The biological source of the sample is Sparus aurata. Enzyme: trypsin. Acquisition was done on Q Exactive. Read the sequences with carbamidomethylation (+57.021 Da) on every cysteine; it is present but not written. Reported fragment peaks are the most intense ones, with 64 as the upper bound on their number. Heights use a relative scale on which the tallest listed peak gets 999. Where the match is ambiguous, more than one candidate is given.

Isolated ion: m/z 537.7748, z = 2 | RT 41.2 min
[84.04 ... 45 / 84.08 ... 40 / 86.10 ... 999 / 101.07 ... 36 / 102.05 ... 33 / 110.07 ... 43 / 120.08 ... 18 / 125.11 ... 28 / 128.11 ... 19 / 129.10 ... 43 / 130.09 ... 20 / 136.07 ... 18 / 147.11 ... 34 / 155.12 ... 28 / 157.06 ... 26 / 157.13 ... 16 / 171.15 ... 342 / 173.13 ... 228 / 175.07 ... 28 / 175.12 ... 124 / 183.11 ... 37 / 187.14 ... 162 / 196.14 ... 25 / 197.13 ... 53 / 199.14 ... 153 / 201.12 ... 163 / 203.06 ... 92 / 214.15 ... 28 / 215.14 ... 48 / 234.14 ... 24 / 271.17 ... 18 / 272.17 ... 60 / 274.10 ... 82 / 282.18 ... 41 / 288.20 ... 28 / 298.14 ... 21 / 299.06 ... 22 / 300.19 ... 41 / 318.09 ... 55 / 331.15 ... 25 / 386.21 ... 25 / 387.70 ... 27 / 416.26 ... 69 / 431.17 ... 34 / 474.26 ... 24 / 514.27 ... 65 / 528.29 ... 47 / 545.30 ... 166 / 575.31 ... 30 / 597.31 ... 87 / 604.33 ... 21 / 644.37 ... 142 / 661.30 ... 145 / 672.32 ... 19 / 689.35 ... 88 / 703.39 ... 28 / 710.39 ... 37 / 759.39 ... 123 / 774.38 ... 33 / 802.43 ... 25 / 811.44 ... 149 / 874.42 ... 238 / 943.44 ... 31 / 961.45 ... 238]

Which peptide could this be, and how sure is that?
LSDDIGALDR - 98%

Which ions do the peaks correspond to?
86.10 -> imm(L/I), 874.42 -> y8, 961.45 -> y9, 173.13 -> a2, 201.12 -> b2, 644.37 -> y6, 175.12 -> y1, 759.39 -> y7, 203.06 -> internal SD, 318.09 -> internal SDD, 183.11 -> b2-H2O, 431.17 -> b4, 943.44 -> y9-H2O, 175.07 -> internal SD-CO, 474.26 -> y4, 298.14 -> b3-H2O